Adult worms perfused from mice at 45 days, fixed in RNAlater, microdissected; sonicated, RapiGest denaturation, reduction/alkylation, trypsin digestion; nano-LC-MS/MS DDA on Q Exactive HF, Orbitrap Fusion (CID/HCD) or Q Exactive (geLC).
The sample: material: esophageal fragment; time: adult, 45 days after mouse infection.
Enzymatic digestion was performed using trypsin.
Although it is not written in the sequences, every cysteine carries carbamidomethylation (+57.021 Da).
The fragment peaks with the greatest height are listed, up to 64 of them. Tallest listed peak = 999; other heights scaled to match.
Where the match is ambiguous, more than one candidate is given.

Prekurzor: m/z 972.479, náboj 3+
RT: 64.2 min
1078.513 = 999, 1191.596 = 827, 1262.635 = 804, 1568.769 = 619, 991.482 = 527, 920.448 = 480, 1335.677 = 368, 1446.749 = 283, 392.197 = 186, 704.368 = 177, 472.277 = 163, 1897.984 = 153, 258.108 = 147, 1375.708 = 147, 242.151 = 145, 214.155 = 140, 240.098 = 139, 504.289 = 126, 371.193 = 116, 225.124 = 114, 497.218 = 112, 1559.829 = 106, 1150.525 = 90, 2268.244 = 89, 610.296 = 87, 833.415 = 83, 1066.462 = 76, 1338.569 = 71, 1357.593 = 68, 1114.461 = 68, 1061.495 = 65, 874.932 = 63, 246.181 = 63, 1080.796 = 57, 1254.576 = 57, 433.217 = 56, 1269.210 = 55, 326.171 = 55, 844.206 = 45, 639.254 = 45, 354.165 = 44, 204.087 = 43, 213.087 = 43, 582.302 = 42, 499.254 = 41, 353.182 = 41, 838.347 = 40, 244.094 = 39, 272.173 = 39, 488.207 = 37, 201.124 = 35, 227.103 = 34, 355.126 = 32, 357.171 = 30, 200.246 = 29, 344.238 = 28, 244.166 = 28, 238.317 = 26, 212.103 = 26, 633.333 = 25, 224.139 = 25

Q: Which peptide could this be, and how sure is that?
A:
- QLEQQENEDLELALALSASEAESNKR (0.99)

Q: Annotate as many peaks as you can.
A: 504.289 -> y4, 633.333 -> y5, 704.368 -> y6, 833.415 -> y7, 920.448 -> y8, 991.482 -> y9, 1078.513 -> y10, 1191.596 -> y11, 1262.635 -> y12, 1375.708 -> y13, 1446.749 -> y14, 1559.829 -> y15, 242.151 -> b2, 371.193 -> b3, 499.254 -> b4, 1114.461 -> b9, 1061.495 -> y10-NH3, 224.139 -> b2-H2O, 225.124 -> b2-NH3, 353.182 -> b3-H2O, 354.165 -> b3-NH3, 1338.569 -> b11-H2O, 214.155 -> a2, 201.124 -> int LS, 240.098 -> int EQ-H2O, 244.094 -> int EN, 258.108 -> int EQ

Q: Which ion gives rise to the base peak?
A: The peak at m/z 1078.513 is assigned to y10, which represents the last 10 residues (SASEAESNKR), charge 1+.

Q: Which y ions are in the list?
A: y4, y5, y6, y7, y8, y9, y10, y11, y12, y13, y14 and y15.

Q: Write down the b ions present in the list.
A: b2, b3, b4 and b9.

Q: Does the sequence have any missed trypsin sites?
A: 1: after K25.